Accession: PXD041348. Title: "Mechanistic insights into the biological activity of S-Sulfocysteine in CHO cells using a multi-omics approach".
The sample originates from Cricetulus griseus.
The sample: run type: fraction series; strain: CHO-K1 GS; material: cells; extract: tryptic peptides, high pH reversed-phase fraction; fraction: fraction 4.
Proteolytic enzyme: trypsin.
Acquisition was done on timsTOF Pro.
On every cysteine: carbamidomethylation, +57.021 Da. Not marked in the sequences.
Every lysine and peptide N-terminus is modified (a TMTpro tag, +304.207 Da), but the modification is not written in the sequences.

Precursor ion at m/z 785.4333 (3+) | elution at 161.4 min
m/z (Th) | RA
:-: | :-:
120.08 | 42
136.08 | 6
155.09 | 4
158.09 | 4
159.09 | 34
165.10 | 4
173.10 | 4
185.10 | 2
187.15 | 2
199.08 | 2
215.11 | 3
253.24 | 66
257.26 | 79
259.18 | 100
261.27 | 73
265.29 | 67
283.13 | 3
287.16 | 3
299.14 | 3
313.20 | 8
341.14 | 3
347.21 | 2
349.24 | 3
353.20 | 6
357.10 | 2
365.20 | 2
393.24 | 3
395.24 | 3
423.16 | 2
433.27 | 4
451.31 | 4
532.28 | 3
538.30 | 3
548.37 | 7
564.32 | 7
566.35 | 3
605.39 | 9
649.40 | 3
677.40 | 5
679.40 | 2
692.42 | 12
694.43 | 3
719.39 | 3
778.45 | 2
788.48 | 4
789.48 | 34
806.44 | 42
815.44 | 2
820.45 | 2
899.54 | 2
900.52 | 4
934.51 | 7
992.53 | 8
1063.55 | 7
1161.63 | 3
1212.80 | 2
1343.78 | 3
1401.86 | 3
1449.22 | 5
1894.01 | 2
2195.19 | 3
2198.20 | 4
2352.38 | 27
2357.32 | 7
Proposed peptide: QMIEWALGGFQPSGPK
Match confidence: 99%
PTMs: only the fixed ones | Chemical formula: C96[13C]14H170N22[15N]4O28S | Precursor mass error: +1.3 ppm | Order not shown by the fragments: L7-Q11, P15-K16
Marked peaks: 120.08 (Imm-F), 159.09 (Imm-W), 395.24 (y5(2+)), 433.27 (b1), 548.37 (y2), 564.32 (b2), 605.39 (y3), 649.40 (a3), 677.40 (b3), 692.42 (y4), 778.45 (a4), 789.48 (y5), 806.44 (b4), 899.54 (y6-18), 900.52 (y6-17), 992.53 (b5), 1063.55 (b6), 1161.63 (y9-17)